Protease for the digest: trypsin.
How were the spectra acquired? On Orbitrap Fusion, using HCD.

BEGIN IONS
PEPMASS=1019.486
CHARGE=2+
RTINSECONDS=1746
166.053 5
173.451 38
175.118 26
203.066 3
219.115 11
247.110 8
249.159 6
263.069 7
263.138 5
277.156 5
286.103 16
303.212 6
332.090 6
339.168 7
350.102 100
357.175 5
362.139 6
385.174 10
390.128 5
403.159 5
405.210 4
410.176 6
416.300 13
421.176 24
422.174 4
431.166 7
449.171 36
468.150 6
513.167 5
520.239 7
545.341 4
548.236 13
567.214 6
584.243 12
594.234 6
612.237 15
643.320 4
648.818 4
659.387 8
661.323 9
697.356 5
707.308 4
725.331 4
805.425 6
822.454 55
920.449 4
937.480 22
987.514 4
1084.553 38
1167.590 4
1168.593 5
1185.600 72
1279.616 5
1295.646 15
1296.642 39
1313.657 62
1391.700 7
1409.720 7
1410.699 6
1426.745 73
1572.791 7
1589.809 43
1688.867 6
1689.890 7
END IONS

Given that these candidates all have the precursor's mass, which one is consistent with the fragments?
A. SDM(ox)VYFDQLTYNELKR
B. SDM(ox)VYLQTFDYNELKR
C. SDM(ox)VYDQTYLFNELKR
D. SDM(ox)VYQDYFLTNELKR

B (SDM(ox)VYLQTFDYNELKR). Matched ions (b and y): 13 for A, 18 for B, 12 for C and 12 for D.

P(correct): 0.99
Ions assigned: {"y(1)": 175.118, "b(2)": 203.066, "int. YL-CO": 249.159, "int. DM(ox)": 263.069, "int. YL": 277.156, "b(3)-CH4SO": 286.103, "y(2)": 303.212, "b(3)-H2O": 332.090, "b(3)": 350.102, "int. DM(ox)V": 362.139, "b(4)-CH4SO": 385.174, "int. M(ox)VY": 410.176, "y(3)": 416.300, "a(4)": 421.176, "b(4)-H2O": 431.166, "b(4)": 449.171, "y(4)": 545.341, "b(5)-CH4SO": 548.236, "a(5)": 584.243, "b(5)-H2O": 594.234, "b(5)": 612.237, "y(10)-NH3 2+": 648.818, "y(5)": 659.387, "b(6)-CH4SO": 661.323, "b(6)-H2O": 707.308, "b(6)": 725.331, "y(6)-NH3": 805.425, "y(6)": 822.454, "y(7)-NH3": 920.449, "y(7)": 937.480, "y(8)": 1084.553, "y(9)-H2O": 1167.590, "y(9)-H2O isotope": 1168.593, "y(9)": 1185.600, "y(10)-H2O": 1295.646, "y(10)-NH3": 1296.642, "y(10)": 1313.657, "y(11)-NH3": 1409.720, "y(11)": 1426.745, "y(12)-NH3": 1572.791, "y(12)": 1589.809, "y(13)": 1688.867}